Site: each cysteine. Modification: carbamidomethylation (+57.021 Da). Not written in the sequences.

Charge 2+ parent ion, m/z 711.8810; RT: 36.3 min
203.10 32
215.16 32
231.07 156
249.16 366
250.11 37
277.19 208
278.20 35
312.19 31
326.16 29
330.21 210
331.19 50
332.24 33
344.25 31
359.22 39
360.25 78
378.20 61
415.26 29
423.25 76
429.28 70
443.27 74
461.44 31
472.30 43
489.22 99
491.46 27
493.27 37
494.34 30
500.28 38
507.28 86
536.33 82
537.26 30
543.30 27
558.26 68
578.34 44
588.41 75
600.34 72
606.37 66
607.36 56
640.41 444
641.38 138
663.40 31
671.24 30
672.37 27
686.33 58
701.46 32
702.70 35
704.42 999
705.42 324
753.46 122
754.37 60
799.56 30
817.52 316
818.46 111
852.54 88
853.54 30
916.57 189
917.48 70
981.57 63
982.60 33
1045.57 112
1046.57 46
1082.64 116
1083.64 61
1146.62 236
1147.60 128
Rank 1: YLTEVIPALM(ox)EK - 99%
Mods: oxidation on M10 | Molecular formula: C65H107N13O20S | Calculated monoisotopic mass: 1421.7476 Da | Mass error: -0.1 ppm | Intensity explained: 59% | Bond coverage: 8 of 11 | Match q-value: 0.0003 | Observed mass: 1421.747 Da
Interpreted peaks:
- y6, 704.42
- a2, 249.16
- y6 iso1, 705.42
- y7, 817.52
- y10, 1146.62
- b2, 277.19
- y8, 916.57
- y9, 1045.57
- y7 iso1, 818.46
- b4-H2O, 489.22
- b4, 507.28
- y4, 536.33
- b3-H2O, 360.25
- y3, 423.25
- b5-H2O, 588.41
- y8 iso1, 917.48
- b5, 606.37
- b3, 378.20
- y6-H2O, 686.33
- y5, 607.36
- y9 iso1, 1046.57
- a5, 578.34
- b6-H2O, 701.46
- y4 iso1, 537.26

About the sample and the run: Sample details: organism: enrichment culture (Acetobacterium wieringae and Comamonas sp.); material: cells; medium: H2/bicarbonate minimal medium; treatment: isoprene; time: 10 days. For digestion, trypsin was used. Measured on Orbitrap Fusion Lumos (HCD). Fragment m/z values are accurate only to about 0.5.